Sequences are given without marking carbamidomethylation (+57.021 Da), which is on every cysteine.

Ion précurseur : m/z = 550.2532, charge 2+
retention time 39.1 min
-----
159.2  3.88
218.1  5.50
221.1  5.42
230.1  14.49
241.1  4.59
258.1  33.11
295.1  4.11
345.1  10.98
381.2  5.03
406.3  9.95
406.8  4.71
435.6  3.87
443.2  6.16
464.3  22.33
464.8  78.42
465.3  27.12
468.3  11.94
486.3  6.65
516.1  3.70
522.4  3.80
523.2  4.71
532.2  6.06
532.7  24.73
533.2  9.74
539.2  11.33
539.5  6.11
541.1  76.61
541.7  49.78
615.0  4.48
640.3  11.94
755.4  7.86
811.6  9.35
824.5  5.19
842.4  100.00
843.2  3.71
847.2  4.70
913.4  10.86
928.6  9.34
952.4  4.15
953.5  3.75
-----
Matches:
#1 WASDTASYAK, 99%
PTMs: none; Formula: C49H70N12O17; Bonds covered: 8 of 9; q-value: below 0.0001; Protein's organism: Prymnesium parvum; Precursor neutral mass: 1098.492 Da
Assignments: y8 = 842.4; precursor-H2O^2 = 541.1; b2 = 258.1; a2 = 230.1; y4 = 468.3; y6 = 640.3; y5 = 539.2; b3 = 345.1; y9 = 913.4; a5 = 533.2; y7 = 755.4; b4-NH3 = 443.2; y2 = 218.1; y8-H2O = 824.5; y3 = 381.2; b2-NH3 = 241.1; y5-NH3 = 522.4

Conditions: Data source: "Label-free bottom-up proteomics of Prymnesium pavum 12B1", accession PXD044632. Sampled organism(s): Prymnesium parvum. Experimental condition: strain: 12B1; material: lyophilized cell pellet; extract: tryptic peptides (urea/SDS lysate). Protein cleavage by trypsin. Recorded with CID fragmentation (instrument: Orbitrap Fusion). The fragment scans are low resolution (about ±0.5 m/z).